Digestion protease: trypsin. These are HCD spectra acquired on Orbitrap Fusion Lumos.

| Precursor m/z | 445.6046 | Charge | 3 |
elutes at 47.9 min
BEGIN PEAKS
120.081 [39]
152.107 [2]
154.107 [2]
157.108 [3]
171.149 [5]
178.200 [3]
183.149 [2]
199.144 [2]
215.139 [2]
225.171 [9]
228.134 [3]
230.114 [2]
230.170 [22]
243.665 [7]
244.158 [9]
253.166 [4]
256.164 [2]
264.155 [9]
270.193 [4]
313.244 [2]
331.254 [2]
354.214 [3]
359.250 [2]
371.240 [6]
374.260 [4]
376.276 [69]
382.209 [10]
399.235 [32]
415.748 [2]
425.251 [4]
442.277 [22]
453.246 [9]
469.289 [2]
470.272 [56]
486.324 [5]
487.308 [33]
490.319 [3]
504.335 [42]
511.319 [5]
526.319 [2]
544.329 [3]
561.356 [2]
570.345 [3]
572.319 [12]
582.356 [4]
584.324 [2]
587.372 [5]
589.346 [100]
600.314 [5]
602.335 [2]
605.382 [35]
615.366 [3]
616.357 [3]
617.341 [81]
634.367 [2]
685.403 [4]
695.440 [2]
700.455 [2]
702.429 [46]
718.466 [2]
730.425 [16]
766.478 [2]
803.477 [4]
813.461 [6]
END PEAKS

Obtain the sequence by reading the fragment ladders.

Given a precursor m/z of 445.6046 and a charge of 3+, the neutral mass equals 1333.792 Da.

From the C-terminus, the y series, with water plus one proton (19.018) as its origin:
y1 376.276: +357.258 = K(+229.16)
y2 504.335: +128.059 = Q
y3 605.382: +101.047 = T
y4 718.466: +113.084 = L/I
From the last y ion to the whole peptide (MH+): 616.33 = residues not identified by this step

Here is the b series, read from the N-terminus and starting from a proton (1.007):
b2 270.193: +269.186 = a gap (could be L/I + R, in either order)
b3 399.235: +129.042 = E
b4 470.272: +71.037 = A
b5 617.341: +147.069 = F
b6 730.425: +113.084 = L/I
Whole peptide (MH+, less water) minus the last b ion: 586.36 = residues not identified by this step

These singly charged ions give only part of the sequence: [269.186]EAFLTQK[TMT6plex]. Mass does not tell L from I, so L stands for either.

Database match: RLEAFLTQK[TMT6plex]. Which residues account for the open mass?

269.186 = RL (calculated 269.185)
Whole peptide: calculated 1333.792 Da, measured 1333.792.

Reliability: near certain, 99%
Fragment matches:
* 120.081 = imm(F)
* 215.139 = internal LT
* 230.114 = internal TQ
* 230.170 = cleaved tag
* 244.158 = y2-NH3++
* 253.166 = b2-NH3
* 270.193 = b2
* 359.250 = y1-NH3
* 371.240 = a3
* 376.276 = y1
* 382.209 = b3-NH3
* 399.235 = b3
* 442.277 = a4
* 453.246 = b4-NH3
* 470.272 = b4
* 486.324 = y2-H2O
* 487.308 = y2-NH3
* 504.335 = y2
* 587.372 = y3-H2O
* 589.346 = a5
* 600.314 = b5-NH3
* 605.382 = y3
* 617.341 = b5
* 700.455 = y4-H2O
* 702.429 = a6
* 718.466 = y4
* 730.425 = b6
* 813.461 = b7-H2O